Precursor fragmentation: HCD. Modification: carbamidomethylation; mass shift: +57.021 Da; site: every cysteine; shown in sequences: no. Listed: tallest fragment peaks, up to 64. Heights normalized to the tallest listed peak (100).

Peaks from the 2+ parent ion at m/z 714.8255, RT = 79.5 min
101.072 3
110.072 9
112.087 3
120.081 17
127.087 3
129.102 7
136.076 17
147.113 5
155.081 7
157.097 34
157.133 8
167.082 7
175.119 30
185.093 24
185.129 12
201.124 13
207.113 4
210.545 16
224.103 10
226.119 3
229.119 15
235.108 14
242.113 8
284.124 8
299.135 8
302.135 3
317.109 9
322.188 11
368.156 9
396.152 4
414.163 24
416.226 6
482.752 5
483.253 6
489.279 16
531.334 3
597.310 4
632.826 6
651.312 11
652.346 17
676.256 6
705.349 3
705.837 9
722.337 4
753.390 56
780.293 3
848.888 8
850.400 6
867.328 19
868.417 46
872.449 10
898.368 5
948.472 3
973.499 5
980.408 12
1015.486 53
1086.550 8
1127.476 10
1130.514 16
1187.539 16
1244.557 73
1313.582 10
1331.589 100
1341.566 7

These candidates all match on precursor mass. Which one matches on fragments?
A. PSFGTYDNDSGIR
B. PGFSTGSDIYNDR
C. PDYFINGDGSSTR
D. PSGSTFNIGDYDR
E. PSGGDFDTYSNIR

Candidate E. b and y ion matches: 4 for A, 4 for B, 2 for C, 6 for D and 15 for E.

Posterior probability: 99%
Assigned peaks:
y12 1331.589
y11 1244.557
y6 753.390
y8 1015.486
y7 868.417
a2 157.097
y1 175.119
b2 185.093
b5 414.163
imm(F) 120.081
y5 652.346
imm(Y) 136.076
y4 489.279
y10 1187.539
y9 1130.514
y12-H2O 1313.582
b3-H2O 224.103
internal-SGGD 317.109
b3 242.113
b4 299.135
b2-H2O 167.082
y7-H2O 850.400
b7 676.256
b5-H2O 396.152
imm(R-NH3) 112.087